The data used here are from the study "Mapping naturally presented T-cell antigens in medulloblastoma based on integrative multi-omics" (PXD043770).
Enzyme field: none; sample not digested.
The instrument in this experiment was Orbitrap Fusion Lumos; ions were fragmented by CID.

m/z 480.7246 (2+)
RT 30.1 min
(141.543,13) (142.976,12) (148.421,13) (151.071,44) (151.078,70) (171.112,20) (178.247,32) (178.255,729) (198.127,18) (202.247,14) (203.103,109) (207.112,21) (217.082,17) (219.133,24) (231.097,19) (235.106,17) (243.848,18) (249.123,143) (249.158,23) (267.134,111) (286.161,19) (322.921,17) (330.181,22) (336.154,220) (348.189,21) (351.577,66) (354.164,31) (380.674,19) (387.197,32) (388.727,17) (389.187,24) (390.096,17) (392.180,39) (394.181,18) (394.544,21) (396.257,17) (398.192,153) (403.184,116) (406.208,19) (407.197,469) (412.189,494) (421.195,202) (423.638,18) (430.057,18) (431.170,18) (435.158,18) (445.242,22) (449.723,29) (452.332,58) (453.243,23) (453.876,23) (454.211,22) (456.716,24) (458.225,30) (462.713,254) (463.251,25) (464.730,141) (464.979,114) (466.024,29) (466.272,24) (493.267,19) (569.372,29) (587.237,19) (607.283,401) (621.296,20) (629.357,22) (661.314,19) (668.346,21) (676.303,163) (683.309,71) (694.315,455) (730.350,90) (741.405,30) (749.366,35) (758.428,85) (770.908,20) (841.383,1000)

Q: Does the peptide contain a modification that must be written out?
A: No.

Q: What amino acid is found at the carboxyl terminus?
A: Threonine (T).

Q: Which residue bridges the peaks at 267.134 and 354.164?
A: Spacing 87.030 -> serine (S), residue mass 87.032.

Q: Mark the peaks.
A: 267.13 y2 +FT | 354.16 y3 +S | 730.35 y6 +RGY | 231.10 b2 +TE | 387.20 b3 +R | 607.28 b5 +GY | 694.32 b6 +S | 841.38 b7 +F | 421.20 b7^2 | 249.12 y2-18 | 336.15 y3-18 | 676.30 b6-18 | 412.19 b7-18^2 | 203.10 a2 | 207.11 int. SF-28 | 235.11 int. SF

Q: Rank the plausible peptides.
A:
* TERGYSFT (confidence 95%)

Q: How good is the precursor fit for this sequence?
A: The expected m/z is 480.7247, making the error -0.2 ppm.

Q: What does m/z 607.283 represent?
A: The ion b5 gives the peak at m/z 607.283; it corresponds to the first 5 residues (TERGY), charge 1+.